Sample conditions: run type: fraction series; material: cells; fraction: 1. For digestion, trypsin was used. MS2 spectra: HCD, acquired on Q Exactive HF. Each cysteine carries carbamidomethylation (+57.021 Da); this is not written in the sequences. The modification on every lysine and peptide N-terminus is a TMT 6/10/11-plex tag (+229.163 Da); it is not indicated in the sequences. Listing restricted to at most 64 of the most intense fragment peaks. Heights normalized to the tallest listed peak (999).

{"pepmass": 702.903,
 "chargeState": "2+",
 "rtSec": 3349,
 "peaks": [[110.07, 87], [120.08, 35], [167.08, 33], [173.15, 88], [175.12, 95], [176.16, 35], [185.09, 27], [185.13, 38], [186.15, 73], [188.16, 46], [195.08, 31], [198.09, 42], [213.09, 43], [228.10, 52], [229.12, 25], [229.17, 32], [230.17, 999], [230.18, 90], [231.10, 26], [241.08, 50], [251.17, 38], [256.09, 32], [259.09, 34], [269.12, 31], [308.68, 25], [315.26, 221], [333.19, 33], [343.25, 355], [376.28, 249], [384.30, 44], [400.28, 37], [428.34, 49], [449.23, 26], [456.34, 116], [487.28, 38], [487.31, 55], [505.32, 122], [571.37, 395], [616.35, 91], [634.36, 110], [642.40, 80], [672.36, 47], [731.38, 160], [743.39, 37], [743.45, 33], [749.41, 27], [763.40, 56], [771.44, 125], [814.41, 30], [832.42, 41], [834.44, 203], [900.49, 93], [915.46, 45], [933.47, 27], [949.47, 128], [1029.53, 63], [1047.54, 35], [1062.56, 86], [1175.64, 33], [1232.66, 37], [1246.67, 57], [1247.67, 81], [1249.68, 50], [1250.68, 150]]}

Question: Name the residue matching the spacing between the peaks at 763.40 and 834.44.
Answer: A residue mass of 71.04, that of alanine (A), matches the observed gap of 71.04.

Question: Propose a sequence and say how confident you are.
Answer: LIDAEEEK (prob. 0.99)

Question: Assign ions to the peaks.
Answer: 376.28 (y1), 505.32 (y2), 634.36 (y3), 763.40 (y4), 834.44 (y5), 949.47 (y6), 1062.56 (y7), 343.25 (b1), 456.34 (b2), 571.37 (b3), 642.40 (b4), 771.44 (b5), 900.49 (b6), 1029.53 (b7), 487.31 (y2-H2O), 616.35 (y3-H2O), 315.26 (a1), 428.34 (a2), 743.45 (a5), 229.12 (int. ID), 231.10 (int. EE-CO), 241.08 (int. EE-H2O), 259.09 (int. EE), 230.17 (whole tag)

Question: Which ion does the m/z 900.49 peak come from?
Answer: Identity of m/z 900.49: b6 - the first 6 residues (LIDAEE), charge 1+.

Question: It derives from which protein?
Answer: Rab GTPase-activating protein 1 (RABGAP1, Q9Y3P9), residues 895 to 902.